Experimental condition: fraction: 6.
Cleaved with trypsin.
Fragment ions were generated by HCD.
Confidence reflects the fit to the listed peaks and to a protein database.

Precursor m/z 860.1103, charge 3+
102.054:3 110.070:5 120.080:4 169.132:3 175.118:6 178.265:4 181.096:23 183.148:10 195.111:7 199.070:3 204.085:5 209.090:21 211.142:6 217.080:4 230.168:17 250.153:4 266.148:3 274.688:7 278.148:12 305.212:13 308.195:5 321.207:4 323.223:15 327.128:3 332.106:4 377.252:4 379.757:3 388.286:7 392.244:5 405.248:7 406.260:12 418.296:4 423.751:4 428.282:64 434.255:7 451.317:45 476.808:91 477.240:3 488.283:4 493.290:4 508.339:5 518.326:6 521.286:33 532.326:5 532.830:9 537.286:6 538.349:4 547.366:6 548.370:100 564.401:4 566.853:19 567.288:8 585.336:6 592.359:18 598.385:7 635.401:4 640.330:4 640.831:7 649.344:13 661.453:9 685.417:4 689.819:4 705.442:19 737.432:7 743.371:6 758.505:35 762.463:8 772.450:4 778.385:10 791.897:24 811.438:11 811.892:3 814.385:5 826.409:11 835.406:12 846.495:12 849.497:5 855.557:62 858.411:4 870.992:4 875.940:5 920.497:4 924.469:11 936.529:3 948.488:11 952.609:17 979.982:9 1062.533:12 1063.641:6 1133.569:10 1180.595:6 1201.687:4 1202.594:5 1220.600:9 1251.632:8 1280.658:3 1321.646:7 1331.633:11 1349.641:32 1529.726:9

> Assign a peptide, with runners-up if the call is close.
[+304.2071]-TDQEGLNASQPT[+79.9663]PPPLPK[+304.2071], 0.90

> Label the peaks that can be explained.
102.054 Imm-E; 183.148 int PL-CO; 195.111 int PP; 211.142 int PL; 274.688 y2^2; 305.212 tag ion; 308.195 int PPL; 379.757 y4^2; 405.248 int PPPL; 406.260 b1; 428.282 y5^2; 451.317 y1; 476.808 y6^2; 493.290 a2; 518.326 y7-H3PO4^2; 521.286 b2; 548.370 y2; 566.853 y8-H3PO4^2; 649.344 b3; 661.453 y3; 758.505 y4; 778.385 b4; 835.406 b5; 855.557 y5; 920.497 a6; 948.488 b6; 952.609 y6; 1062.533 b7; 1133.569 b8; 1202.594 b9-H2O; 1220.600 b9; 1331.633 b10-NH3

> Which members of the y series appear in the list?
y1, y2, y3, y4, y5 and y6.

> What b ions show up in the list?
b1, b2, b3, b4, b5, b6, b7, b8 and b9.

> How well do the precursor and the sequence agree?
The theoretical value, m/z 860.1185, yields a relative error of -9.5 ppm.

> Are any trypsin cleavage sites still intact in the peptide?
No missed sites.